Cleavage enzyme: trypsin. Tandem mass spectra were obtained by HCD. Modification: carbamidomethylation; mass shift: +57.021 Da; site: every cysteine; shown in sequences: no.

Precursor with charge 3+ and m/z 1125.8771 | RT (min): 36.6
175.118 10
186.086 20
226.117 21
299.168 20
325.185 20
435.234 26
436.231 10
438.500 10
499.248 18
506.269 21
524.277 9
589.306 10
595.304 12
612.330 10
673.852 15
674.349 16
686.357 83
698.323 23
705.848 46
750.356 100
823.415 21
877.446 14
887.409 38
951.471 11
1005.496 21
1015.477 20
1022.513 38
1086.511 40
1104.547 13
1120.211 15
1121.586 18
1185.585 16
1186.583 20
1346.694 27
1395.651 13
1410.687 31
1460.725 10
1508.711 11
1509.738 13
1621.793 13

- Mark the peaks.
  y1 = 175.118 | y3 = 435.234 | y4 = 506.269 | y6 = 750.356 | y7 = 887.409 | y8 = 1015.477 | y9 = 1086.511 | y10 = 1185.585 | y12 = 1410.687 | y12^2 = 705.848 | b2 = 186.086 | b3 = 299.168 | b5 = 499.248 | b6 = 612.330 | b8 = 877.446 | b9 = 1005.496 | b13 = 1395.651 | b13^2 = 698.323 | b14 = 1508.711 | b15 = 1621.793 | y5-CH4SO = 589.306 | y6-CH4SO = 686.357 | y7-CH4SO = 823.415 | y8-CH4SO = 951.471 | y9-CH4SO = 1022.513 | y10-CH4SO = 1121.586 | y12-CH4SO = 1346.694 | y12-CH4SO^2 = 673.852 | y13-CH4SO = 1460.725 | b6-NH3 = 595.304 | parent-CH4SO^3 = 1104.547 | parent-NH3^3 = 1120.211 | PQ internal = 226.117 | PQV internal = 325.185 | VAQH internal = 436.231 | PQVAQ internal = 524.277 | y12-CH4SO^2 M+1 = 674.349 | y10 M+1 = 1186.583

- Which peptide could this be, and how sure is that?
  ANLAEIQHQSTSDLLTENPQVAQHPM(ox)APYR
Posterior probability: 99%